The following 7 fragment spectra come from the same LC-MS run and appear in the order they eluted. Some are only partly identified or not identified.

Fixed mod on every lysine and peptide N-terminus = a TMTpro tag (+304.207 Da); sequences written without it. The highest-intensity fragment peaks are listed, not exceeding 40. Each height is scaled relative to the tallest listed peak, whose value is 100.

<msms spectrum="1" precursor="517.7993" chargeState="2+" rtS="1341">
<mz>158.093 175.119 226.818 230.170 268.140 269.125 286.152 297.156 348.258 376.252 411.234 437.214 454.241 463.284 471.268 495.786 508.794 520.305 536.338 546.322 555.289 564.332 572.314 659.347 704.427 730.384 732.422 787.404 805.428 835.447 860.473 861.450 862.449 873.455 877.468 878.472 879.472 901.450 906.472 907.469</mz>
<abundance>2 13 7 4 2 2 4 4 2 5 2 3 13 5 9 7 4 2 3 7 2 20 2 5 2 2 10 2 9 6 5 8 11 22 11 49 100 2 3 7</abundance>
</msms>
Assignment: ASTPAQR
Estimated probability: 85%
Runners-up: other - 15%
Mods: only the fixed ones | Share of listed intensity explained: 31% | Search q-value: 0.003 | Order taken from the database: P4-A5
Fragment assignments:
158.093 y1-NH3
175.119 y1
286.152 y2-NH3
297.156 int(PAQ)
348.258 a1
376.252 b1
454.241 y4-NH3
463.284 b2
471.268 y4
508.794 precursor-H2O++
536.338 a3
546.322 b3-H2O
555.289 y5-NH3
564.332 b3
572.314 y5
659.347 y6
704.427 a5
732.422 b5
860.473 b6

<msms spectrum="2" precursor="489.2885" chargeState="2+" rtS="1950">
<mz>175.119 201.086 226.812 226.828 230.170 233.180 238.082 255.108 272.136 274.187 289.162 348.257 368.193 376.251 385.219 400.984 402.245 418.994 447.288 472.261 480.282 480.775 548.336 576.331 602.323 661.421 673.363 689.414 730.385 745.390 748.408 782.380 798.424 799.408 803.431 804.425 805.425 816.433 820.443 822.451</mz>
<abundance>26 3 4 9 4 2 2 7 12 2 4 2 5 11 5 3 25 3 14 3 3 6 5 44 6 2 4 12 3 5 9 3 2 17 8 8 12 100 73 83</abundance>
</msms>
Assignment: unassigned

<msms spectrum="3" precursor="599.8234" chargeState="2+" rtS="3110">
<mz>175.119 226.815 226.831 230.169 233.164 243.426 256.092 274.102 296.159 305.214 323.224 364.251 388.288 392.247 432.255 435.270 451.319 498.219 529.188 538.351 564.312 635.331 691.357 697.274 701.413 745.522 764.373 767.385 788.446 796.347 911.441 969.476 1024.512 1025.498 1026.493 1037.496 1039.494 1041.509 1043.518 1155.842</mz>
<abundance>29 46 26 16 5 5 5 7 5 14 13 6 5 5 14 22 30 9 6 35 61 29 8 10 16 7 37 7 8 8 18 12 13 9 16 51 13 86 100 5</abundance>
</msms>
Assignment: SAGDEFLR
Estimated probability: 85%
Runners-up: other - 15%
Mods: only the fixed ones | Share of listed intensity explained: 27% | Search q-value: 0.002 | Order taken from the database: A2-D4
Fragment assignments:
175.119 y1
305.214 tag ion
364.251 a1
392.247 b1
435.270 y3
564.312 y4
635.331 b4
764.373 b5
911.441 b6

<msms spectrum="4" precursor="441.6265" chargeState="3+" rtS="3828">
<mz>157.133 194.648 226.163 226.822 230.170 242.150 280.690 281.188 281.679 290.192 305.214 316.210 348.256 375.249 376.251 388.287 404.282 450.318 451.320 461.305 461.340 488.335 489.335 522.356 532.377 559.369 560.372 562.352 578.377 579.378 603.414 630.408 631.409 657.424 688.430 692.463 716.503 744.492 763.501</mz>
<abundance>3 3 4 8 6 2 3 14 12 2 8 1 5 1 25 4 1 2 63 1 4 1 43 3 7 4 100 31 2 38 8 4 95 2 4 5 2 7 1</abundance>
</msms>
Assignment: ALAALQK
Estimated probability: 90%
Mods: only the fixed ones | Share of listed intensity explained: 87% | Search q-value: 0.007 | Order taken from the database: none
Fragment assignments:
226.163 y1++
242.150 int(LQ)
281.679 y2-NH3++
290.192 y2++
305.214 tag ion
348.256 a1
376.251 b1
451.320 y1
461.340 a2
489.335 b2
532.377 a3
560.372 b3
562.352 y2-NH3
579.378 y2
603.414 a4
631.409 b4
692.463 y3
716.503 a5
744.492 b5
763.501 y4

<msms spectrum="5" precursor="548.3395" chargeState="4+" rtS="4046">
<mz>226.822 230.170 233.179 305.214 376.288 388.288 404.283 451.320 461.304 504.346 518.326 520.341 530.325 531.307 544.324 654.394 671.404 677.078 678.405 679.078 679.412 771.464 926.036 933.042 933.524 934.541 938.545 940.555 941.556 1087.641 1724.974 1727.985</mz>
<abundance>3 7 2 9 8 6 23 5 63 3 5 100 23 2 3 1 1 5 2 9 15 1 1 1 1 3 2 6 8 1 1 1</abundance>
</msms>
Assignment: VIRDLADKYGK
Estimated probability: 70%
Runners-up: other - 30%
Fragment assignments:
305.214 tag ion
376.288 a1
404.283 b1
451.320 y1
544.324 b7++
671.404 y3
771.464 b4-NH3
1087.641 b7

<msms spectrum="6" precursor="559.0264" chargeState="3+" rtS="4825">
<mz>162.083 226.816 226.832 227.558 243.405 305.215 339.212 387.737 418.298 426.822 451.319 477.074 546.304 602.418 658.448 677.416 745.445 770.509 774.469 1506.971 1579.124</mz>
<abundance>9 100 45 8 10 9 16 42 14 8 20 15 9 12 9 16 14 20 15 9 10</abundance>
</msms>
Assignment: LIAVSLPPEK
Estimated probability: 90%
Mods: only the fixed ones | Share of listed intensity explained: 40% | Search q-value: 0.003 | Order taken from the database: I2-A3, V4-L6, P8-E9
Fragment assignments:
305.215 tag ion
339.212 y3++
387.737 y4++
418.298 b1
451.319 y1
602.418 b3
677.416 y3
770.509 b5-H2O
774.469 y4

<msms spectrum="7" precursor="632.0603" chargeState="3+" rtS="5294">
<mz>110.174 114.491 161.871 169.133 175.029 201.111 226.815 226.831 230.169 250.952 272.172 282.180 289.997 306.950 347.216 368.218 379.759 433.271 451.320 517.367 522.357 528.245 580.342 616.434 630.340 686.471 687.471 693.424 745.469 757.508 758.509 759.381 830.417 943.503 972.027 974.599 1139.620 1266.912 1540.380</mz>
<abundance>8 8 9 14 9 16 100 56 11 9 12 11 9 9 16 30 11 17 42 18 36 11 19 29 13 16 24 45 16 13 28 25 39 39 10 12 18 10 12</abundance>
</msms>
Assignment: QFIPLAIDGLAK
Estimated probability: 90%
Mods: only the fixed ones | Share of listed intensity explained: 22% | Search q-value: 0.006 | Order taken from the database: P4-A6, I7-L10
Fragment assignments:
282.180 int(PLA)
433.271 b1
451.320 y1
522.357 y2
580.342 b2
693.424 b3
974.599 b6
Probable co-eluting peptide: VIVAAPVIAELNMPR, charge 3, m/z 633.05; its peaks: y2 272.172, b2 517.367, b3 616.434, y5 630.340, b4 687.471, b5 758.509, y6 759.381, y7 830.417, y8 943.503, y10 1139.620

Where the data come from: Cleavage enzyme: trypsin. Acquired on Orbitrap Fusion Lumos.